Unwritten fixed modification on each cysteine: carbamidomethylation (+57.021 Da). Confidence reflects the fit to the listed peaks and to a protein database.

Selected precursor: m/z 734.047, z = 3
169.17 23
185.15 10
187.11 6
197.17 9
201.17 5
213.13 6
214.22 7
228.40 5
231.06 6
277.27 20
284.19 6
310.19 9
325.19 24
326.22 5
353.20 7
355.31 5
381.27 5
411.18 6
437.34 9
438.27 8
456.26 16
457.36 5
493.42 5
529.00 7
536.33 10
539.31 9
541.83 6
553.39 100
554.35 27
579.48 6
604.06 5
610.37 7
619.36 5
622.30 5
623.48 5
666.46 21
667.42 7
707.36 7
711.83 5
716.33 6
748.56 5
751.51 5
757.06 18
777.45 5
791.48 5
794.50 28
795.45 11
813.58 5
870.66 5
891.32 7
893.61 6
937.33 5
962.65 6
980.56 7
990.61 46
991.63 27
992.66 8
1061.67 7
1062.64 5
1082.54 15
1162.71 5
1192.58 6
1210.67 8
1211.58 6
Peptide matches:
* ETPAPSPEGATTAPVQIPPSPR, 99%
Mods: none
Elemental formula: C96H154N26O33
Calculated mass: 2199.1172 Da
Matched intensity: 57%
Bond coverage: 9 of 21
Organism: Mus musculus
Observed mass: 2199.119 Da
Stretches of unproven order: E1-T2, P3-T11, P19-R22
Assignments:
m/z 553.39: y(5)
m/z 990.61: y(9)
m/z 794.50: y(7)
m/z 554.35: y(5) 13C
m/z 991.63: y(9) 13C
m/z 666.46: y(6)
m/z 277.27: y(5)++
m/z 456.26: y(4)
m/z 795.45: y(7) 13C
m/z 536.33: y(5)-NH3
m/z 310.19: b(3)-H2O
m/z 1210.67: b(13)
m/z 667.42: y(6) 13C
m/z 1061.67: y(10)
m/z 1211.58: b(13) 13C
m/z 213.13: b(2)-H2O
m/z 1192.58: b(13)-H2O
m/z 893.61: y(8)
m/z 231.06: b(2)
m/z 457.36: y(4) 13C
m/z 777.45: y(7)-NH3
m/z 1162.71: y(11)
m/z 1062.64: y(10) 13C
m/z 381.27: b(4)-H2O
m/z 791.48: b(8)-H2O

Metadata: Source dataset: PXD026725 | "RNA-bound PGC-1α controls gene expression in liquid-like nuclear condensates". Derived from Mus musculus. The study asks how the C-terminal domain of the transcriptional coactivator PGC-1α binds RNA and assembles protein complexes in muscle cells. Recombinant His-tagged PGC-1α CTD was used to pull down interacting proteins from C2C12 myotube nuclear extracts, with or without RNase treatment, against no-bait controls; TMT proteomics was also performed. The protease used was trypsin. The fragment scans are low resolution (about ±0.5 m/z).